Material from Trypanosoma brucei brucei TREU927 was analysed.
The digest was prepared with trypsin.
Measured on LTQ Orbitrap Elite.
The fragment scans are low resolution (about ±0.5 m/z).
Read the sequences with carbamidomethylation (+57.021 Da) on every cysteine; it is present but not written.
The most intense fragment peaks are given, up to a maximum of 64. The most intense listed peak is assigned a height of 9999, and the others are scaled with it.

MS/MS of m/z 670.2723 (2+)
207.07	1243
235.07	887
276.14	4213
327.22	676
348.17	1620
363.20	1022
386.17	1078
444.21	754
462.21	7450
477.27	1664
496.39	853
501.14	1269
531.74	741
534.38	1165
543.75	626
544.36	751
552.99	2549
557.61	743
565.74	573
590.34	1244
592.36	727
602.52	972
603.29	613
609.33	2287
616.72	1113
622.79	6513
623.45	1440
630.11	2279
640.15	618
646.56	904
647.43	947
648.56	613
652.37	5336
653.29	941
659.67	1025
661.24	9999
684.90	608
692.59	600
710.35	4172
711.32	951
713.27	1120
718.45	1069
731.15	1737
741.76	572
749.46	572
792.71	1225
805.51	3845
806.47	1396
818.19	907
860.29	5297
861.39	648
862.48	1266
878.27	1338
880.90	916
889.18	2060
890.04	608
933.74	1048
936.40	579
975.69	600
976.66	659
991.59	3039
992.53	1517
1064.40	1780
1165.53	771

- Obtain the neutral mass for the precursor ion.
  It comes to 1338.530 Da, via (m/z − 1.00728) × 2.

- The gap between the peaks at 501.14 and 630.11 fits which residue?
  The residue matching the gap of 128.97 is glutamate (E), residue mass 129.04.

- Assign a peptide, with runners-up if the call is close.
  (pyro)-QNCDETFWTR
Estimated probability: 0.99
Runners-up: none found

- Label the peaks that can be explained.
  276.14 [y2], 386.17 [b3], 444.21 [y3-18], 462.21 [y3], 501.14 [b4], 592.36 [y4-17], 609.33 [y4], 630.11 [b5], 661.24 [precursor-18^2+], 710.35 [y5], 711.32 [y5 13C], 713.27 [b6-18], 731.15 [b6], 860.29 [b7-18], 878.27 [b7], 936.40 [y7-18], 1064.40 [b8], 1165.53 [b9]

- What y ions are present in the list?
  y2, y3, y4 and y5.

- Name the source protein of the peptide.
  Mitochondrial RNA binding complex 1 subunit (Tb10.70.7960, Q38CK0), residues 95 to 104.

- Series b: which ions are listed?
  b3, b4, b5, b6, b7, b8 and b9.

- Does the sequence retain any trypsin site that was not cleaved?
  No.